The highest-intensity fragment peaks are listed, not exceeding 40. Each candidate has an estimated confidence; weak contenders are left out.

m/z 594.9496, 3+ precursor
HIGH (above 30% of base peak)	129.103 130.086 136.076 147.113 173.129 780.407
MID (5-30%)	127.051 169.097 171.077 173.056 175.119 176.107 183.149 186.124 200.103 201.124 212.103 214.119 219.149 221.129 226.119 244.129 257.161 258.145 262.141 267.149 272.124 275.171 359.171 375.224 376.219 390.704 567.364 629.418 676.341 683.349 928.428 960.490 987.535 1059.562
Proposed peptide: STQAAAATDDAPNFFQK [very likely]
PTMs: none
Intensity explained: 43%
Bond coverage: 4 of 16
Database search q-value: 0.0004
Organism: Caenorhabditis elegans
Measured neutral mass: 1781.827 Da
Specificity: one end was not made by the enzyme
Ions assigned:
129.103  y1-18
130.086  y1-17
147.113  y1
171.077  b2-18
214.119  internal AAA
226.119  internal AAT-18
244.129  internal AAT
257.161  y2-18
258.145  y2-17
275.171  y2
359.171  internal PNF
390.704  y6^2
683.349  y5
780.407  y6

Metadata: Species in the dataset: Caenorhabditis elegans and Homo sapiens. Cleaved with trypsin. Spectra were acquired by HCD fragmentation; the instrument was Q Exactive HF.